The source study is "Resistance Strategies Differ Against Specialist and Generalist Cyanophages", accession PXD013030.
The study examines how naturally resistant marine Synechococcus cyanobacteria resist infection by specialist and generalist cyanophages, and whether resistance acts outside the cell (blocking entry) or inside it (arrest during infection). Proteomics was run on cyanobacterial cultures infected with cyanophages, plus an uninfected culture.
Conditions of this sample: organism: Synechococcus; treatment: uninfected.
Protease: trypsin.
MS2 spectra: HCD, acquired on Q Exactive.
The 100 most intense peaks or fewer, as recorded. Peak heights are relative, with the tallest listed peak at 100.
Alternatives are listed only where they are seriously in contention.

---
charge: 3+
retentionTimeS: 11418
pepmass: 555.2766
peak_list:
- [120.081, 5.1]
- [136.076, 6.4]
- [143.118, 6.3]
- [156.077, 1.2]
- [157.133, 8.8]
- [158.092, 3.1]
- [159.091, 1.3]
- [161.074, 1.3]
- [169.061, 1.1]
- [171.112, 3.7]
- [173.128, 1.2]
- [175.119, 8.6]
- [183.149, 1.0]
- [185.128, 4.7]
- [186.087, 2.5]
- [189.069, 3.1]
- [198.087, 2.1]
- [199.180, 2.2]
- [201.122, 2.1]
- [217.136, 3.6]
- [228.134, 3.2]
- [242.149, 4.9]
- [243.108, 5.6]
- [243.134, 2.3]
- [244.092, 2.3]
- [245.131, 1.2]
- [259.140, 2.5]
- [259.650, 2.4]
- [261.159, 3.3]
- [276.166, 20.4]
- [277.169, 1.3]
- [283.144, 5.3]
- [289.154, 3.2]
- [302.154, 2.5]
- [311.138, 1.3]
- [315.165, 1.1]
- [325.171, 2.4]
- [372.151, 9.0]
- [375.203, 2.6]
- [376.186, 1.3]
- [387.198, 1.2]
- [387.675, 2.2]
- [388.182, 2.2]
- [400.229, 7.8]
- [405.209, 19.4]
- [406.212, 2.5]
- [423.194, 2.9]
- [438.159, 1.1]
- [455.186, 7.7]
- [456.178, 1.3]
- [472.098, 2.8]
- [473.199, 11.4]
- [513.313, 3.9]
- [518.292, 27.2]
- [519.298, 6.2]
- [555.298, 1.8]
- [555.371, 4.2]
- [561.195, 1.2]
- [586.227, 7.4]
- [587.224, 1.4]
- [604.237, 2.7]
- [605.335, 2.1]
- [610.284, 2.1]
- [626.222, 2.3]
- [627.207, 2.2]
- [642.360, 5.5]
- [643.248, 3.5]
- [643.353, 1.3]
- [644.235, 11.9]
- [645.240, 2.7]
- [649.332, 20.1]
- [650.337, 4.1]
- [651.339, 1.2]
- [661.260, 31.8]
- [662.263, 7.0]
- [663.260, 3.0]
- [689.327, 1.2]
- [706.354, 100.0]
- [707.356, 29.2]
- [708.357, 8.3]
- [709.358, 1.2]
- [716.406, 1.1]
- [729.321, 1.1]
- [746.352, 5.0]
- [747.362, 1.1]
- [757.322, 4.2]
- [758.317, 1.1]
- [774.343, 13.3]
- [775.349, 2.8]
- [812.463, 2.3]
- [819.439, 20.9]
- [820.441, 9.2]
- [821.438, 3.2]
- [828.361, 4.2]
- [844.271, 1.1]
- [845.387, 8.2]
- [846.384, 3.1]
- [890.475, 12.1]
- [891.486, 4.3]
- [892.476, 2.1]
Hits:
#1 (+57.02)-ANETMGIALGMIETR, low, 55%
#2 ANE(+57.02)TMGIALGMIETR, very low, 15%
Localization is not certain.
Measured neutral mass: 1662.808 Da
Annotated peaks (top candidate): 143.118 (internal GI-CO), 157.133 (internal IA-CO), 158.092 (y(1)-NH3), 161.074 (internal MG-CO), 171.112 (internal GI), 175.119 (y(1)), 185.128 (internal IA), 189.069 (internal MG), 217.136 (internal MI-CO), 242.149 (internal GIA), 243.108 (b(2)), 243.134 (internal IE), 244.092 (internal NE), 245.131 (internal MI), 259.140 (y(2)-NH3), 259.650 (y(4)^2+), 276.166 (y(2)), 277.169 (y(2) iso1), 302.154 (internal MGI), 325.171 (y(5)^2+), 372.151 (b(3)), 387.198 (y(3)-H2O), 388.182 (y(3)-NH3), 405.209 (y(3)), 406.212 (y(3) iso1), 455.186 (b(4)-H2O), 473.199 (b(4)), 518.292 (y(4)), 519.298 (y(4) iso1), 586.227 (b(5)-H2O), 604.237 (b(5)), 643.248 (b(6)-H2O), 644.235 (b(6)-NH3), 645.240 (b(6)-NH3 iso1), 649.332 (y(5)), 650.337 (y(5) iso1), 651.339 (y(5) iso2), 661.260 (b(6)), 662.263 (b(6) iso1), 689.327 (y(6)-NH3), 706.354 (y(6)), 707.356 (y(6) iso1), 708.357 (y(6) iso2), 709.358 (y(6) iso3), 746.352 (a(7)), 747.362 (a(7) iso1), 757.322 (b(7)-NH3), 774.343 (b(7)), 775.349 (b(7) iso1), 819.439 (y(7)), 820.441 (y(7) iso1), 821.438 (y(7) iso2), 828.361 (b(8)-NH3), 845.387 (b(8)), 846.384 (b(8) iso1), 890.475 (y(8)), 891.486 (y(8) iso1)